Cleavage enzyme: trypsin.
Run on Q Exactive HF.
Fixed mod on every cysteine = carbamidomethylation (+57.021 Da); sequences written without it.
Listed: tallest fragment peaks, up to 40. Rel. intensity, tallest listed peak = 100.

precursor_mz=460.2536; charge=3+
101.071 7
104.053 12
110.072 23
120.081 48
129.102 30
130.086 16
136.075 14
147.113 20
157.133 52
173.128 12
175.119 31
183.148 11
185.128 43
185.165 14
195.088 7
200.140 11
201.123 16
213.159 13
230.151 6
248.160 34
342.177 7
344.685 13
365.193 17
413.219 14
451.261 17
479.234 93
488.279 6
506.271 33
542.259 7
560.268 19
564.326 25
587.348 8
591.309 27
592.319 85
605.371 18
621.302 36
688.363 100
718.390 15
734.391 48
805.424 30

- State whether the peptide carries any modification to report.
  Nope.

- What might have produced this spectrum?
  HGGLNIVPPFAEK (99%)

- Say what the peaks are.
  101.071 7 ?
104.053 12 ?
110.072 23 immonium H
120.081 48 immonium F
129.102 30 y1-H2O
130.086 16 y1-NH3
136.075 14 ?
147.113 20 y1
157.133 52 ?
173.128 12 ?
175.119 31 ?
183.148 11 ?
185.128 43 ?
185.165 14 internal IV-CO
195.088 7 b2
200.140 11 ?
201.123 16 ?
213.159 13 internal IV
230.151 6 ?
248.160 34 ?
342.177 7 internal GGLN
344.685 13 y6 2+
365.193 17 b4
413.219 14 internal PPFA
451.261 17 ?
479.234 93 b5
488.279 6 ?
506.271 33 ?
542.259 7 internal PPFAE
560.268 19 ?
564.326 25 y10 2+
587.348 8 ?
591.309 27 y5
592.319 85 b6
605.371 18 ?
621.302 36 ?
688.363 100 y6
718.390 15 ?
734.391 48 ?
805.424 30 ?

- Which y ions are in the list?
  y1, y5, y6 and y10.